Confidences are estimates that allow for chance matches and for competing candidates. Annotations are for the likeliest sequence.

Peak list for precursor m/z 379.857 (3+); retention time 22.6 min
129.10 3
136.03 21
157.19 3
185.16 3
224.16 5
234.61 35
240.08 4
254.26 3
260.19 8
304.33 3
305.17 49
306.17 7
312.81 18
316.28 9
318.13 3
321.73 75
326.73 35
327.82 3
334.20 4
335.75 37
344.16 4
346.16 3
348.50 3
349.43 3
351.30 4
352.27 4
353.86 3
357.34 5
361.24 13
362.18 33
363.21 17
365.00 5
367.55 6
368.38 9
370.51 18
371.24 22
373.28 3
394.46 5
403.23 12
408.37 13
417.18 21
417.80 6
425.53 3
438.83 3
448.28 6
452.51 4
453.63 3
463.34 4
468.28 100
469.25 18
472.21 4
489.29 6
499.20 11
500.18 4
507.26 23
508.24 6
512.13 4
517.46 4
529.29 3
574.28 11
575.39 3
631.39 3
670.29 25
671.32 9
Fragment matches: {"y3+": 305.17, "y4+": 468.28, "y4++": 234.61, "y5+": 631.39, "y5++": 316.28, "y7++": 448.28, "b4+": 507.26, "b5+": 670.29, "b5++": 335.75, "b6++": 417.18, "y1-H2O+": 129.10, "b4-H2O+": 489.29, "b5-H2O++": 326.73, "b6-H2O++": 408.37, "immonium Y": 136.03, "y4+ isotope": 469.25, "b4+ isotope": 508.24, "b5+ isotope": 671.32}
Proposed peptides: {"NKYTYYASK": 0.99}
Elemental formula: C53H76N12O16
Monoisotopic mass: 1136.5502 Da
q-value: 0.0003
Observed mass: 1136.549 Da
Stretches of unproven order: N1-K2, Y3-T4, A7-K9

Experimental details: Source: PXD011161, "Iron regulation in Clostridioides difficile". Sample species: Clostridioides difficile 050-P50-2011. Recorded for this sample: material: cells (cytoplasmic proteome); genotype: wild type; treatment: low iron; dose: 0.2 µM iron; time: exponential growth phase; medium: Clostridium difficile minimal medium (CDMM). enzyme=trypsin. Spectra from LTQ Orbitrap Elite, fragmentation method CID. MS2 resolution: low (0.5 m/z tolerance).